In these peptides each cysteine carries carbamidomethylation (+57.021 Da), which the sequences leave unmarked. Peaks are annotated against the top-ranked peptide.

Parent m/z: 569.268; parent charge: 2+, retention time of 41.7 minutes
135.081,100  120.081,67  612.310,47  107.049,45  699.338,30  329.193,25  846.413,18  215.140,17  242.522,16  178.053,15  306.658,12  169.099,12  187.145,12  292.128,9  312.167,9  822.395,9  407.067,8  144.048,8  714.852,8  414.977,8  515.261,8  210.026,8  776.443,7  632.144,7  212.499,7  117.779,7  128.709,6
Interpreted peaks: 120.081 is immonium F | 292.128 is b3 | 306.658 is y6^2+ | 312.167 is y3-NH3 | 329.193 is y3 | 515.261 is y5 | 612.310 is y6 | 699.338 is y7 | 846.413 is y8
Interpretation: SGFFSPGEPGR, probability 0.99
Modified residues: none
Molecular formula: C51H72N14O16
Share of listed intensity explained: 43%
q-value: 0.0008
Neutral mass: 1136.521 Da
Order taken from the database: S1-F3, G7-E8, P9-R11

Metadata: For digestion, trypsin was used. The measurements used Q Exactive as the mass spectrometer and HCD for fragmentation.